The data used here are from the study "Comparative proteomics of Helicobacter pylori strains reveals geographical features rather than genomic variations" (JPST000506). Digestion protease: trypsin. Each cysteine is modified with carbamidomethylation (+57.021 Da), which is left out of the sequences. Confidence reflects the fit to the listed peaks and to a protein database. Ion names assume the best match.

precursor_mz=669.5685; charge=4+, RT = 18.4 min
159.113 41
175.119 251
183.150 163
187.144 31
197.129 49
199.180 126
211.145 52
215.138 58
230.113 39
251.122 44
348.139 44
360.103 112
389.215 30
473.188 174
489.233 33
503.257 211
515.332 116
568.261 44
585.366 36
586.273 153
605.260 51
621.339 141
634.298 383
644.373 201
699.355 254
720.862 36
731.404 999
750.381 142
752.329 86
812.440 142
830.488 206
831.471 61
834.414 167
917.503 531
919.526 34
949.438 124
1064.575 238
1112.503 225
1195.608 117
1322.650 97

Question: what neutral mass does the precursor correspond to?
2674.245 Da; that is (m/z − 1.00728) times 4.

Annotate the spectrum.
y1 (175.119); y3 (389.215); y4 (503.257); y5 (634.298); y7 (834.414); y8 (949.438); y9 (1112.503); y11 (1322.650); b2 (215.138); b5 (605.260); b6 (752.329); b2-H2O (197.129); a2 (187.144); int. PIYD (489.233)

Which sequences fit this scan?
ITNEM[Oxidation]FIQMTQPIYDSLMNVDR
Posterior probability: 0.99
Other candidates: n/a
Another precursor seems to contribute: ILDEDLIMFSVSENLIR [z=3] - y4 (515.332); b5 (586.273); y5 (644.373); b6 (699.355); y6 (731.404); b7 (812.440); y8 (917.503); y9 (1064.575); y10 (1195.608)